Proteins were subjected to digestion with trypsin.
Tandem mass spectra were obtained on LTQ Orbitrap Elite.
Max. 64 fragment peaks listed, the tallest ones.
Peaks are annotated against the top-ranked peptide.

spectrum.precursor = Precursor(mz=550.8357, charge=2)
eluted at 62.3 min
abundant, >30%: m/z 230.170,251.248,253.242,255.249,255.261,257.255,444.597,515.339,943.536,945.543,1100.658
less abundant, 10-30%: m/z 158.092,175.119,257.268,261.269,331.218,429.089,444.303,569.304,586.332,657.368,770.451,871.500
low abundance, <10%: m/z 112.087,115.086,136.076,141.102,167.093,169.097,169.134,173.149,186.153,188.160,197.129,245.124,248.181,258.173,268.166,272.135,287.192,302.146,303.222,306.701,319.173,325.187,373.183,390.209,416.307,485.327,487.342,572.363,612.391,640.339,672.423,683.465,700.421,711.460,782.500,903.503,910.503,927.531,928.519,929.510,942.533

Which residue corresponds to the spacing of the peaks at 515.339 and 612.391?
The gap amounts to 97.052; the matching residue is proline (P) at residue mass 97.053.

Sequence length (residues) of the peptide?
Number of residues: 9.

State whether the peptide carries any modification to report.
Yes. To be listed: a TMT 6/10/11-plex tag on the N-terminus.

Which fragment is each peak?
175.119 -> y1 | 319.173 -> y3 | 390.209 -> y4 | 586.332 -> y6 | 657.368 -> y7 | 770.451 -> y8 | 331.218 -> b1 | 444.303 -> b2 | 515.339 -> b3 | 612.391 -> b4 | 711.460 -> b5 | 782.500 -> b6 | 158.092 -> y1-NH3 | 245.124 -> y2-NH3 | 302.146 -> y3-NH3 | 373.183 -> y4-NH3 | 569.304 -> y6-NH3 | 640.339 -> y7-NH3 | 303.222 -> a1 | 416.307 -> a2 | 487.342 -> a3 | 683.465 -> a5 | 1100.658 -> prec | 268.166 -> APV internal | 325.187 -> PVAG internal | 112.087 -> imm R-NH3 | 230.170 -> whole tag

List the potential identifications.
(+229.16)-TIAPVAGSR (prob. 99%)

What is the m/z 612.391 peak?
The peak at m/z 612.391 is assigned to b4, which represents the first 4 residues (TIAP), charge 1+.